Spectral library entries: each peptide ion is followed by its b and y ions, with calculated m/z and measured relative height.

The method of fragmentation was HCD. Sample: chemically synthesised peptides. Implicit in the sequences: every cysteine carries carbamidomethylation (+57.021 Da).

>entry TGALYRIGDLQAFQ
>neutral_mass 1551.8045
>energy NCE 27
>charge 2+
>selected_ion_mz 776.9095
147.0764; 100 y1
159.0764; 7 b2
230.1135; 24 b3
294.1448; 100 y2
343.1976; 9 b4
365.1819; 18 y3
474.2509; 3 b9^2
493.2405; 11 y4
506.2609; 4 b5
530.7929; 5 b10^2
594.8222; 43 b11^2
605.8144; 1 y10^2
606.3246; 3 y5
630.3408; 55 b12^2
662.3564; 21 y11^2
662.3621; 21 b6
703.8750; 6 b13^2
721.3515; 1 y6
775.4461; 15 b7
778.3730; 2 y7
832.4676; 10 b8
891.4570; 4 y8
947.4945; 27 b9
1047.5582; 11 y9
1060.5786; 30 b10
1188.6372; 56 b11
1210.6215; 14 y10
1259.6743; 90 b12
1323.7056; 3 y11
1394.7427; 1 y12
1406.7427; 46 b13

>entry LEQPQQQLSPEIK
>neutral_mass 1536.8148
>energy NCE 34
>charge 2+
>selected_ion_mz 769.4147
147.1128; 33 y1
243.1339; 53 b2
260.1969; 44 y2
371.1925; 27 b3
389.2395; 5 y3
486.2922; 93 y4
573.3243; 66 y5
584.3220; 49 y10^2
686.4083; 29 y6
724.3624; 3 b6
814.4669; 22 y7
942.5255; 25 y8
1070.5841; 8 y9
1167.6368; 100 y10
1295.6954; 4 y11

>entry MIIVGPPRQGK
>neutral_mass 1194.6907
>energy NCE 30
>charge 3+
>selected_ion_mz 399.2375
147.1128; 6 y1
204.1343; 2 y2
245.1318; 20 b2
332.1928; 1 y3
341.7034; 33 y6^2
358.2159; 2 b3
370.2141; 62 y7^2
419.7483; 37 y8^2
476.2903; 17 y9^2
488.2939; 3 y4
532.8324; 3 y10^2
585.3467; 29 y5
682.3995; 22 y6
739.4210; 100 y7
838.4894; 32 y8

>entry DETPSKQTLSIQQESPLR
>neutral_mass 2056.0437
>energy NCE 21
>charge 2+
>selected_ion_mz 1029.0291
175.1190; 9 y1
346.1245; 6 b3
385.2558; 11 y3
472.2878; 20 y4
729.3890; 12 y6
764.4281; 9 y13^2
786.3629; 15 b7
856.4705; 100 y15^2
857.4476; 43 y7
887.4105; 7 b8
906.9943; 83 y16^2
970.5316; 7 y8
971.5156; 71 y17^2
1000.4946; 17 b9
1057.5636; 45 y9
1170.6477; 13 y10
1200.6107; 11 b11
1271.6954; 27 y11
1399.7540; 24 y12
1585.7704; 10 b14
1672.8025; 7 b15

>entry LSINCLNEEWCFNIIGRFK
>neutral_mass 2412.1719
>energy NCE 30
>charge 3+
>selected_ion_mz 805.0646
147.1128; 19 y1
314.2074; 25 b3
428.2504; 21 b4
450.2823; 15 y3
507.3038; 77 y4
577.8106; 17 y9^2
620.3879; 72 y5
670.8502; 35 y10^2
733.4719; 32 y6
735.3715; 29 y11^2
799.8928; 29 y12^2
847.5148; 39 y7
856.9143; 100 y13^2
913.4564; 83 y14^2
993.4717; 99 y15^2
1050.4932; 48 y16^2
1150.5511; 32 y18^2
1154.6139; 45 y9
1340.6932; 29 y10

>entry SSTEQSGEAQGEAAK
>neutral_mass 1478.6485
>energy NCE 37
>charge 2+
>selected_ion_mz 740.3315
147.1128; 25 y1
175.0713; 17 b2
218.1499; 28 y2
276.1190; 8 b3
289.1870; 50 y3
405.1616; 13 b4
418.2296; 14 y4
475.2511; 85 y5
603.3097; 29 y6
620.2522; 2 b6
674.3468; 61 y7
803.3893; 15 y8
860.4108; 58 y9
947.4429; 100 y10
1075.5015; 23 y11
1204.5441; 12 y12
1305.5917; 4 y13

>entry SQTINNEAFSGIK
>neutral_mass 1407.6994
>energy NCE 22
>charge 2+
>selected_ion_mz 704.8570
147.1128; 14 y1
216.0979; 100 b2
260.1969; 3 y2
317.1456; 47 b3
317.2183; 11 y3
404.2504; 22 y4
430.2296; 14 b4
490.2458; 3 y9^2
544.2725; 5 b5
546.7878; 2 y10^2
551.3188; 17 y5
597.3117; 25 y11^2
622.3559; 22 y6
658.3155; 4 b6
661.3409; 5 y12^2
751.3985; 16 y7
787.3581; 4 b7
858.3952; 2 b8
865.4414; 25 y8
979.4843; 93 y9
1005.4636; 2 b9
1092.5684; 39 y10
1149.5171; 1 b11
1193.6161; 82 y11
1262.6012; 4 b12